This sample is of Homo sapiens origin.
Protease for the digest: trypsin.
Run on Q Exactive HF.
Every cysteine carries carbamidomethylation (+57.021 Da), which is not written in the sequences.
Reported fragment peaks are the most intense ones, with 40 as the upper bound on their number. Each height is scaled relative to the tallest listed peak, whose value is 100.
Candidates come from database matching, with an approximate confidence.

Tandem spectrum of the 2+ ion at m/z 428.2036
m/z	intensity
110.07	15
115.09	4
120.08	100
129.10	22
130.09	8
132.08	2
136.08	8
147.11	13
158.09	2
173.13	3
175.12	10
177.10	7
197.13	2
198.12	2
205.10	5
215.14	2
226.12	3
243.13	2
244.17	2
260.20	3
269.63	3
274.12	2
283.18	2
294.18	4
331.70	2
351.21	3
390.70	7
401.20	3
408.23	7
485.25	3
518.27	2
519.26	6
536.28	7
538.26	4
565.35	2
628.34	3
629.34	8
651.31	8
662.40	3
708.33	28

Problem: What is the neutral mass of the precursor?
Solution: The calculation (m/z − 1.00728) × 2 returns 854.393 Da.

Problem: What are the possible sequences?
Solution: FGDQGGFK (0.99)

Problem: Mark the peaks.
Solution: 120.08 is immonium F, 129.10 is y1-H2O, 130.09 is y1-NH3, 147.11 is y1, 177.10 is a2, 205.10 is b2, 294.18 is y2, 351.21 is y3, 408.23 is y4, 519.26 is y5-NH3, 536.28 is y5, 651.31 is y6, 708.33 is y7